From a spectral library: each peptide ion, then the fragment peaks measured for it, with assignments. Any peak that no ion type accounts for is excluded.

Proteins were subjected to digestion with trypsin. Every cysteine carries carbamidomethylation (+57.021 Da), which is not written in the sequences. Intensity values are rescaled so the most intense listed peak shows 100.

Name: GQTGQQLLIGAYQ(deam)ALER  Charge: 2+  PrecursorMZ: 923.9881
Mz:101.071; I:14; assignment:imm Q
Mz:102.055; I:6; assignment:imm E
Mz:136.075; I:34; assignment:imm Y
Mz:143.118; I:15; assignment:int(IG-CO)
Mz:157.134; I:8; assignment:int(AL-CO)
Mz:159.076; I:7; assignment:int(TG)
Mz:171.112; I:12; assignment:int(IG)
Mz:175.119; I:44; assignment:y(1)
Mz:185.128; I:10; assignment:int(AL)
Mz:186.087; I:19; assignment:b(2)
Mz:199.180; I:6; assignment:int(LL-CO)
Mz:215.139; I:8; assignment:int(LE-CO)
Mz:227.175; I:7; assignment:int(LL)
Mz:242.149; I:8; assignment:int(QL)
Mz:243.133; I:8; assignment:int(LE)
Mz:270.108; I:7; assignment:b(3)-NH3
Mz:284.197; I:10; assignment:int(LIG)
Mz:287.134; I:18; assignment:b(3)
Mz:304.161; I:8; assignment:y(2)
Mz:415.193; I:10; assignment:int(QTGQ)
Mz:488.281; I:17; assignment:y(4)
Mz:582.261; I:6; assignment:b(6)-H2O
Mz:617.328; I:7; assignment:y(5)
Mz:696.331; I:8; assignment:b(7)-NH3
Mz:780.385; I:12; assignment:y(6)
Mz:851.427; I:12; assignment:y(7)
Mz:908.445; I:100; assignment:y(8)
Mz:1021.530; I:70; assignment:y(9)
Mz:1134.616; I:56; assignment:y(10)
Mz:1247.696; I:30; assignment:y(11)
Mz:1375.752; I:16; assignment:y(12)
Estimated confidence: high

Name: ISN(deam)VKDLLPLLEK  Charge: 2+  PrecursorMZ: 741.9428
Mz:102.055; I:18; assignment:imm E
Mz:129.102; I:100; assignment:y(1)-H2O
Mz:130.086; I:25; assignment:y(1)-NH3
Mz:147.112; I:48; assignment:y(1)
Mz:173.128; I:31; assignment:a(2)
Mz:183.113; I:13; assignment:b(2)-H2O
Mz:201.123; I:37; assignment:b(2)
Mz:258.144; I:31; assignment:y(2)-H2O
Mz:276.154; I:27; assignment:y(2)
Mz:298.139; I:22; assignment:b(3)-H2O
Mz:316.149; I:52; assignment:b(3)
Mz:324.227; I:11; assignment:int(LLP)
Mz:389.237; I:18; assignment:y(3)
Mz:534.834; I:12; assignment:y(9)^2
Mz:599.374; I:66; assignment:y(5)
Mz:658.338; I:14; assignment:b(6)
Mz:685.400; I:14; assignment:y(12)^2
Mz:712.459; I:16; assignment:y(6)
Mz:771.421; I:15; assignment:b(7)
Mz:825.542; I:13; assignment:y(7)
Mz:884.506; I:21; assignment:b(8)
Mz:940.568; I:42; assignment:y(8)
Mz:1068.665; I:30; assignment:y(9)
Estimated confidence: high